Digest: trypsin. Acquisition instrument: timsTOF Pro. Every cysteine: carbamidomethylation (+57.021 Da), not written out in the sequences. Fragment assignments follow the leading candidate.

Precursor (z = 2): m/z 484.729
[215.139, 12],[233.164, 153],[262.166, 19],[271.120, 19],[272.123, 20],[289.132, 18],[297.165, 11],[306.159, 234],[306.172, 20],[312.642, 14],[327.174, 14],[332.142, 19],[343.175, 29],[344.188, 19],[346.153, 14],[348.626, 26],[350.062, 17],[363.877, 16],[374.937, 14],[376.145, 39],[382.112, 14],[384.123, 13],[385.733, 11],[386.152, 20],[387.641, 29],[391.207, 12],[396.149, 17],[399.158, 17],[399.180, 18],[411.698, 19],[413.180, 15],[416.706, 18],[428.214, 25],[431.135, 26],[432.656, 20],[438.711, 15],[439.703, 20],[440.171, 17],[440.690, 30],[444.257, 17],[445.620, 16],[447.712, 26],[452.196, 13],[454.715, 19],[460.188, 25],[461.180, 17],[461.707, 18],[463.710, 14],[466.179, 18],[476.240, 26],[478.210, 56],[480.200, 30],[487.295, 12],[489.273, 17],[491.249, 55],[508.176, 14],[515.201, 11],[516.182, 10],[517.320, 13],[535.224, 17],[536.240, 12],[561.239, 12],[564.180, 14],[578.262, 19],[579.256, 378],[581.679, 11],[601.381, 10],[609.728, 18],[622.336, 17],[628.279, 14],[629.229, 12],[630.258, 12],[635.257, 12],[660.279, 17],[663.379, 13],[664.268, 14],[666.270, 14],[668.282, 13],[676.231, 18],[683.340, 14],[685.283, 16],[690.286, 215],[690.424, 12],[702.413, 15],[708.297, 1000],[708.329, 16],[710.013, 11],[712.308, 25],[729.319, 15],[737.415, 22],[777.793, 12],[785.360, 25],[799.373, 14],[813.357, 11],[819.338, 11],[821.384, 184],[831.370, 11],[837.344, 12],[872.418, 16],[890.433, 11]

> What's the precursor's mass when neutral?
With 1.00728 as the proton mass, (m/z − 1.00728) × 2 = 967.443 Da.

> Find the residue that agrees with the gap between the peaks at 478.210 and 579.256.
The separation is 101.046, consistent with threonine (T) at residue mass 101.048.

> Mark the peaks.
306.159 is y2 +MR, 478.210 is y4 +GD, 579.256 is y5 +T, 708.297 is y6 +E, 821.384 is y7 +I, 491.249 is b4, 289.132 is y2-17, 461.180 is y4-17, 561.239 is y5-18, 690.286 is y6-18, 233.164 is a2

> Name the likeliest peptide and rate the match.
FIETGDMR
Match probability: 99%

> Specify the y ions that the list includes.
y2, y4, y5, y6 and y7.